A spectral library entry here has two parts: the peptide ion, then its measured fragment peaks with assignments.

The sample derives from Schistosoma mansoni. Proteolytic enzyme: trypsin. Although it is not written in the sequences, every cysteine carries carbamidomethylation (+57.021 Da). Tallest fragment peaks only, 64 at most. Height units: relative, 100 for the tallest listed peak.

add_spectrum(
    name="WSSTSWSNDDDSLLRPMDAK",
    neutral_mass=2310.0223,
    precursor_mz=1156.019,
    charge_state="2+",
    mz_array=[159.082, 171.076, 201.103, 218.150, 228.114, 240.097, 246.123, 256.109, 257.091, 258.109, 274.118, 326.111, 327.129, 333.178, 343.139, 344.126, 345.138, 361.151, 427.161, 444.186, 495.197, 500.228, 513.210, 531.219, 543.260, 561.269, 700.364, 717.375, 813.426, 830.453, 902.476, 928.453, 943.537, 1016.472, 1030.571, 1043.479, 1145.597, 1158.514, 1260.626, 1262.619, 1272.554, 1359.593, 1375.650, 1448.642, 1472.669, 1489.693, 1545.670, 1558.705, 1560.702, 1576.726, 1632.698, 1633.690, 1721.752, 1733.727, 1745.785, 1762.802, 1821.764, 1831.801, 1848.819, 1850.835, 1950.861, 2037.911, 2093.874, 2311.012],
    intensity_array=[19, 6, 4, 16, 4, 4, 9, 5, 6, 7, 18, 4, 4, 5, 12, 9, 6, 4, 5, 7, 4, 4, 5, 9, 5, 25, 4, 17, 14, 13, 7, 8, 7, 6, 50, 8, 27, 5, 29, 4, 10, 34, 21, 11, 10, 36, 13, 10, 10, 100, 5, 8, 5, 6, 9, 40, 4, 4, 14, 12, 9, 6, 5, 10],
    annotation=["", "", "", "y2+", "", "", "a2+", "b2-H2O+", "", "", "b2+", "", "", "y3+", "b3-H2O+", "int(PMD)", "", "b3+", "", "b4-H2O+", "", "int(RPMD)", "", "b5-H2O+", "y5-H2O+", "y5+", "", "y6+", "y7-NH3+", "y7+", "", "", "y8+", "", "y9+", "", "y10+", "", "y11+", "", "", "", "y12+", "", "y13-NH3+", "y13+", "", "y14-H2O+", "", "y14+", "", "", "", "b15-NH3+", "y15-NH3+", "y15+", "", "", "", "", "", "y18+", "b18+", "precursor+"]
)
Estimated probability: 99%

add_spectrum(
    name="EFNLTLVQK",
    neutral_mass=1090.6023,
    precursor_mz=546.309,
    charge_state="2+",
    mz_array=[80.512, 84.045, 84.081, 86.097, 87.056, 88.040, 101.071, 102.055, 110.071, 120.081, 129.102, 130.065, 130.086, 136.076, 143.118, 147.113, 157.134, 159.092, 175.119, 183.113, 187.144, 199.180, 200.139, 207.099, 215.139, 227.175, 228.134, 231.113, 239.150, 240.135, 249.123, 257.161, 258.145, 259.108, 267.149, 275.171, 277.118, 328.129, 329.181, 341.218, 373.151, 374.240, 398.895, 398.930, 424.257, 473.281, 486.232, 487.323, 495.183, 552.246, 569.271, 570.258, 579.617, 588.321, 588.370, 649.871, 701.456, 751.373, 798.466, 815.502, 843.520, 864.455, 993.639, 1095.987],
    intensity_array=[4, 14, 29, 100, 17, 4, 10, 16, 18, 81, 33, 3, 11, 9, 3, 25, 4, 13, 9, 9, 5, 10, 9, 7, 15, 4, 15, 52, 3, 5, 42, 14, 24, 19, 3, 20, 7, 3, 3, 3, 42, 27, 7, 5, 7, 4, 4, 16, 3, 10, 5, 3, 3, 4, 49, 4, 14, 6, 3, 19, 3, 7, 3, 4],
    annotation=["", "Imm-E-H2O", "Imm-K-NH3", "Imm-L/I", "Imm-N", "", "Imm-Q", "a1+", "", "Imm-F", "y1-H2O+", "", "y1-NH3+", "", "", "y1+", "", "", "", "", "int(LT-CO)", "", "int(NL-CO)", "", "int(LT)", "", "int(NL)", "", "", "", "a2+", "y2-H2O+", "y2-NH3+", "b2-H2O+", "", "y2+", "b2+", "", "int(NLT)", "int(LVQ)", "b3-H2O+", "y3+", "", "", "", "", "b4-H2O+", "y4+", "", "", "", "", "", "", "y5+", "", "y6+", "", "y7-NH3+", "y7+", "", "", "", ""]
)
Estimated probability: 99%